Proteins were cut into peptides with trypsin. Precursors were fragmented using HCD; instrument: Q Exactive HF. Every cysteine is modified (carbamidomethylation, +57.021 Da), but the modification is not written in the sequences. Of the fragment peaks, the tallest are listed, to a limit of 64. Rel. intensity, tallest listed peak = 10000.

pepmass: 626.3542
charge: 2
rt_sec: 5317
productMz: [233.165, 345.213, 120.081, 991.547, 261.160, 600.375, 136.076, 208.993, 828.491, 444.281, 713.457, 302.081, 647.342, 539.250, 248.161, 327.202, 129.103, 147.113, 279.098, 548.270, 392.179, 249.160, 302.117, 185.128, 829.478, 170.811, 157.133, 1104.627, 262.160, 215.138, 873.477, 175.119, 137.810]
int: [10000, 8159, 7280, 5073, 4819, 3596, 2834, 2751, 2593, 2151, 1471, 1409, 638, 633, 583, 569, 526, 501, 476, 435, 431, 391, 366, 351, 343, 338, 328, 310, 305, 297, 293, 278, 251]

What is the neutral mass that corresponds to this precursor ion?
That works out to 1250.694 Da: (m/z − 1.00728) × 2.

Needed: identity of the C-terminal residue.
Lysine, K.

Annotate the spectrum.
147.113	y1
248.161	y2
345.213	y3
444.281	y4
600.375	y6
713.457	y7
828.491	y8
991.547	y9
1104.627	y10
261.160	b2
539.250	b4
129.103	y1-H2O
327.202	y3-H2O
233.165	a2
279.098	int(YD)
392.179	int(LYD)
120.081	imm(F)
136.076	imm(Y)

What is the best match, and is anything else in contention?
{"FLYDIGVVPTK": "99%"}

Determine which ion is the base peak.
At m/z 233.165: a2, corresponding to the first 2 residues (FL), charge 1+, minus CO.